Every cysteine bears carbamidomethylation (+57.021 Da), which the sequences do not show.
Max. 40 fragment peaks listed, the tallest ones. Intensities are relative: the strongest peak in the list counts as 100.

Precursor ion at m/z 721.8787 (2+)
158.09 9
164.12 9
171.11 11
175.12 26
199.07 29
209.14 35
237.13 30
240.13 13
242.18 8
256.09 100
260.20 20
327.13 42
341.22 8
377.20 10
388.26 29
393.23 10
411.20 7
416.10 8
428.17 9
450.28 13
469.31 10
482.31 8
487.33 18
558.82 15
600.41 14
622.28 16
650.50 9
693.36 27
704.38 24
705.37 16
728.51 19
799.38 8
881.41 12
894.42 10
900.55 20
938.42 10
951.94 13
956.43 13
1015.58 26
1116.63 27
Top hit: TN(-nh3)GATDGDKLVGALK
ID confidence: 0.75
Precursor neutral mass: 1441.743 Da
Peak assignments:
260.20 → y2+ +LK
388.26 → y4+ +GA
487.33 → y5+ +V
600.41 → y6+ +L
728.51 → y7+ +K
900.55 → y9+ +GD
1015.58 → y10+ +D
1116.63 → y11+ +T
558.82 → y11++
199.07 → b2+ +TN(-nh3)
256.09 → b3+ +G
327.13 → b4+ +A
428.17 → b5+ +T
956.43 → b10+
938.42 → b10-H2O+
341.22 → int LVGA

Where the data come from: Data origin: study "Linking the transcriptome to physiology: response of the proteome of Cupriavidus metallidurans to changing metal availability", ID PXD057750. The sample material stems from Cupriavidus metallidurans CH34. Conditions of this sample: medium: Tris-buffered mineral salt medium with sodium gluconate. The sample was digested using trypsin. Instrument and fragmentation method: Orbitrap Exploris 480, HCD.